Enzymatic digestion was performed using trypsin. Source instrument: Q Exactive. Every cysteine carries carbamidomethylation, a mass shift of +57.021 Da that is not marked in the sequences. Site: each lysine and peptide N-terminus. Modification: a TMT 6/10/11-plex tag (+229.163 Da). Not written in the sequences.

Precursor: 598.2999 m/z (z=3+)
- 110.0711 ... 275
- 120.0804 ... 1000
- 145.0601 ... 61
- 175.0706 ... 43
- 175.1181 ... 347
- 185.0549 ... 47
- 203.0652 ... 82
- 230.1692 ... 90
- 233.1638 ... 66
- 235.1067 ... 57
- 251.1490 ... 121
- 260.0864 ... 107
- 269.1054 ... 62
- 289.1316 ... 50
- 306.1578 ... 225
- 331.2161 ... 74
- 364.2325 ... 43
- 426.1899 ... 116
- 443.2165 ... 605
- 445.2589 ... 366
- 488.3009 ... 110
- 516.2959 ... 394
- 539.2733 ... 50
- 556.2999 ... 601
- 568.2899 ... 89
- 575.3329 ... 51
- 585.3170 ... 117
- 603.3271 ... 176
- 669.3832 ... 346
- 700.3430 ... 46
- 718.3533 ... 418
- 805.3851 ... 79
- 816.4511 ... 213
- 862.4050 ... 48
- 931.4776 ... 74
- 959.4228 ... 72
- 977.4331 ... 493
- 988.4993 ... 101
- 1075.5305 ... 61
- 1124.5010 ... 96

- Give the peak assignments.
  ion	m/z
Imm-H	110.0711
Imm-F	120.0804
internal-SG	145.0601
internal-SD-CO	175.0706
y1	175.1181
internal-SD-H2O	185.0549
internal-SD	203.0652
intact tag	230.1692
internal-LH	251.1490
internal-DSG	260.0864
internal-HM	269.1054
y2-NH3	289.1316
y2	306.1578
b1	331.2161
internal-LLH	364.2325
y3-NH3	426.1899
y3	443.2165
b2	445.2589
a3	488.3009
b3	516.2959
y4-NH3	539.2733
y4	556.2999
a4	575.3329
b4-H2O	585.3170
b4	603.3271
y5	669.3832
b5-H2O	700.3430
b5	718.3533
b6	805.3851
y6	816.4511
b7	862.4050
y7	931.4776
b8-H2O	959.4228
b8	977.4331
y8	988.4993
y9	1075.5305
b9	1124.5010

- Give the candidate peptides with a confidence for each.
  - TNASDSGDFLLHMR (99%)

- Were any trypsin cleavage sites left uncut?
  None were missed.

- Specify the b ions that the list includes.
  b1, b2, b3, b4, b5, b6, b7, b8 and b9.